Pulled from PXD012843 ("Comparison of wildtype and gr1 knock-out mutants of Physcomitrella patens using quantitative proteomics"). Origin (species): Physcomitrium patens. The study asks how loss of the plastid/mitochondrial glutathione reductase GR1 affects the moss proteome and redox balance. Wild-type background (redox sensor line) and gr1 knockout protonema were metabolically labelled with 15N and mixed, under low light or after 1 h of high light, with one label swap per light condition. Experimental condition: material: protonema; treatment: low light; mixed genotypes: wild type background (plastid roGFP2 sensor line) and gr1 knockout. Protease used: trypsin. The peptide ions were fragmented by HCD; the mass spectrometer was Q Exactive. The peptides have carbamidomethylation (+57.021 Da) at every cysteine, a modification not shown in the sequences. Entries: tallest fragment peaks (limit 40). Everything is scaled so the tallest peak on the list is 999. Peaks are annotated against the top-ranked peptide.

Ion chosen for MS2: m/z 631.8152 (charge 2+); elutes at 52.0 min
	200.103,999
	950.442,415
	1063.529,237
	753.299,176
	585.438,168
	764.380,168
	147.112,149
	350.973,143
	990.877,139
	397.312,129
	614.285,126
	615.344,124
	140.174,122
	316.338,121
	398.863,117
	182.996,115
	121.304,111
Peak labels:
y1 147.112
y8 764.380
y10 950.442
y11 1063.529
b2 200.103
Likeliest peptide: AQIGEGSTSDVAK (0.90)
Explained intensity: 55%
Backbone bonds with an ion: 4 of 12
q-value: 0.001